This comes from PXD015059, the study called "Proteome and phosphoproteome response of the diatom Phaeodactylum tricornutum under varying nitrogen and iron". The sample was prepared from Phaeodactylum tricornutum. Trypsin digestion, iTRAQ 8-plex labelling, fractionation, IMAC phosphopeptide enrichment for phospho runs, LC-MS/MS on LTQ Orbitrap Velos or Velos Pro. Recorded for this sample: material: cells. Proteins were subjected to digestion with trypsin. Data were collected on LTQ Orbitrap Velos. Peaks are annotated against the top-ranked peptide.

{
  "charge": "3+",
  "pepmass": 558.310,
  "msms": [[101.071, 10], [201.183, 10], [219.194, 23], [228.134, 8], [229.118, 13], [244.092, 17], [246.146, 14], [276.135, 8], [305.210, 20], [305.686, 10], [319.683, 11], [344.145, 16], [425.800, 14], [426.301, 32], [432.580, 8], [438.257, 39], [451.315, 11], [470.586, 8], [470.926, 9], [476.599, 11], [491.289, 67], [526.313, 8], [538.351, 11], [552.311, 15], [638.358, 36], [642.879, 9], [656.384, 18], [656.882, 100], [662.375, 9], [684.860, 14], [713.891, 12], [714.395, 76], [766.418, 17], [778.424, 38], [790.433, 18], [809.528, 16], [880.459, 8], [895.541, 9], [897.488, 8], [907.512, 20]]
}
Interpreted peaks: 101.07: imm Q | 228.13: y2-H2O | 229.12: y2-NH3 | 244.09: int DQ | 246.15: y2 | 276.14: int FQ | 305.21: whole tag | 344.15: y3-NH3 | 491.29: b1 | 552.31: p-H2O(3+) | 638.36: b2 | 656.88: b5(2+) | 662.38: int NK[iTRAQ8plex]D | 714.40: b6(2+) | 766.42: b3 | 778.42: b7(2+) | 790.43: int QNK[iTRAQ8plex]D | 880.46: b4 | 907.51: y5
Putative peptide: [iTRAQ8plex]-WFQNK[iTRAQ8plex]DQV (0.99)
Modified residues: an iTRAQ 8-plex tag on the N-terminus and an iTRAQ 8-plex tag on K5; Formula: C63[13C]14H117N19[15N]2O20; Matched intensity: 64%; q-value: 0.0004; From protein: Uncharacterized protein (PTTT1_LOCUS9680, A0A8J9SXW6); Residues: 82-89; Species: Phaeodactylum tricornutum